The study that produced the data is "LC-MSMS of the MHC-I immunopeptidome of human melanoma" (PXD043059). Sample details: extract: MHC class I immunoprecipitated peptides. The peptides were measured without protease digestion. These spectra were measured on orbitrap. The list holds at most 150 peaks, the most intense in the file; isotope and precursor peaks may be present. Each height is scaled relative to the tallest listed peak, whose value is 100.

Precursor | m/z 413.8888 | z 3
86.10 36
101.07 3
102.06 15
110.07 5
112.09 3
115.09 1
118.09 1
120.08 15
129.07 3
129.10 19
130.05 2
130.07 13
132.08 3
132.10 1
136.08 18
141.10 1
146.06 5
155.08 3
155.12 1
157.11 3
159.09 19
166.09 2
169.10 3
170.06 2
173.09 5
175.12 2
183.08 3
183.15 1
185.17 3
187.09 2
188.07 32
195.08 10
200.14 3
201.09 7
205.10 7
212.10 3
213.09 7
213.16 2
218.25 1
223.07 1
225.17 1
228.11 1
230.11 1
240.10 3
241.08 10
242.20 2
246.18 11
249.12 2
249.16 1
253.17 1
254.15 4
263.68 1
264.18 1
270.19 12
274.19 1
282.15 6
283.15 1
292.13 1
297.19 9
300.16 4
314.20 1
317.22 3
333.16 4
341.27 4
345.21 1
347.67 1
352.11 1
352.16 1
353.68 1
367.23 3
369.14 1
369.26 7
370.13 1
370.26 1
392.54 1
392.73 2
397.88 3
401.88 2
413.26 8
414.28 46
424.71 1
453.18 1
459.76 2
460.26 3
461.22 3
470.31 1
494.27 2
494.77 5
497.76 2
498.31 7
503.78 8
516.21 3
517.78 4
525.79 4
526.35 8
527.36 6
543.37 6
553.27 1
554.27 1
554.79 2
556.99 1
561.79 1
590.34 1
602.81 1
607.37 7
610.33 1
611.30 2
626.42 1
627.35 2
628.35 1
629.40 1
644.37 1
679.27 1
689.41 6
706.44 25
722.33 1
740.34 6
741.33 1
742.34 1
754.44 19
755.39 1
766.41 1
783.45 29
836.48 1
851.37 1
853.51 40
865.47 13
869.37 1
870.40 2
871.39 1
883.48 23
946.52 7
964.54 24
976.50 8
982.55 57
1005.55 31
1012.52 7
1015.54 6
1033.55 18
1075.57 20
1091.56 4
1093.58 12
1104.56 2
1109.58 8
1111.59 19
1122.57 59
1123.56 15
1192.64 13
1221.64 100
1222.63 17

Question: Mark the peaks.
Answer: 118.09 -> y1 +V, 274.19 -> y2 +R, 543.37 -> y4 +IR, 706.44 -> y5 +Y, 853.51 -> y6 +F, 982.55 -> y7 +E, 1111.59 -> y8 +E, 1122.57 -> b8, 561.79 -> b8^2+, 263.68 -> y4-NH3^2+, 689.41 -> y5-NH3, 345.21 -> y5-NH3^2+, 836.48 -> y6-NH3, 964.54 -> y7-H2O, 1093.58 -> y8-H2O, 240.10 -> b2-H2O, 241.08 -> b2-NH3, 369.14 -> b3-H2O, 370.13 -> b3-NH3, 516.21 -> b4-H2O, 679.27 -> b5-H2O, 1104.56 -> b8-H2O, 553.27 -> b8-NH3^2+, 101.07 -> a1, 230.11 -> a2, 86.10 -> imm(L/I), 102.06 -> imm(E), 112.09 -> imm(R-NH3), 120.08 -> imm(F), 136.08 -> imm(Y)

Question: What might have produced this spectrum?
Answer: QEEFYIRRV
Confidence in the match: 0.99
Could also be: none close

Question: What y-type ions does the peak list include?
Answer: y1, y2, y4, y5, y6, y7 and y8.

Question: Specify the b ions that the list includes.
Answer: b8.

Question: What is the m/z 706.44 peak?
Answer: m/z 706.44 is identified as y5, representing the last 5 residues (YIRRV), charge 1+.

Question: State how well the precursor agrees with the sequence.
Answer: That is an error of +3.1 ppm, since the calculated m/z is 413.8875.